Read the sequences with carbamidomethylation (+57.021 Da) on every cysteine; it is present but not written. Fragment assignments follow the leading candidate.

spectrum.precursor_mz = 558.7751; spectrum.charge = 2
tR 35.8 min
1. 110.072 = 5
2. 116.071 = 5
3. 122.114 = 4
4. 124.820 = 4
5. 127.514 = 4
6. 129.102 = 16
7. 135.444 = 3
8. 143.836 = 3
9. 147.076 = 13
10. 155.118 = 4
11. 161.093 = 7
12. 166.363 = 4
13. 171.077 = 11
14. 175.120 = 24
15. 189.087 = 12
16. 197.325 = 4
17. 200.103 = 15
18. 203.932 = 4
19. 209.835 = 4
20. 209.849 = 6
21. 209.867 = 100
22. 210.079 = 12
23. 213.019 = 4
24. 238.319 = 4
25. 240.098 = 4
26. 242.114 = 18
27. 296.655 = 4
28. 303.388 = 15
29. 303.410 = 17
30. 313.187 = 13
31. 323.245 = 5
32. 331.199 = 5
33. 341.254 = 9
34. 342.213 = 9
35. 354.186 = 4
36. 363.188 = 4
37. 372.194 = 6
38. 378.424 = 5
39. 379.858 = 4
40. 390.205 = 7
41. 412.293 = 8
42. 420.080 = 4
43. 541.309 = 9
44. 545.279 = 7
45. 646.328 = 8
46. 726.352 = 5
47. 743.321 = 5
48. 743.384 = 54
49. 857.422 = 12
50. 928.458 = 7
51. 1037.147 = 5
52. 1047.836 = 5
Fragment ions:
175.120  y1 +R
545.279  y4 +QQN
646.328  y5 +T
743.384  y6 +P
372.194  y6^2
857.422  y7 +N
928.458  y8 +A
189.087  b2 +TS
726.352  y6-NH3
363.188  y6-H2O^2
171.077  b2-H2O
242.114  b3-H2O
161.093  a2
Assignment: TSANPTQQNR
Estimated probability: 0.99
Elemental formula: C43H73N17O18
Theoretical neutral mass: 1115.5319 Da
Error: +3.3 ppm
Share of listed intensity explained: 33%
Cleavages seen: 6 of 9
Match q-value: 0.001
Observed mass: 1115.536 Da
Cleavage: one end was not made by the enzyme

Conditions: Origin (species): Drosophila melanogaster. The digesting enzyme was trypsin. Precursor fragmentation: HCD.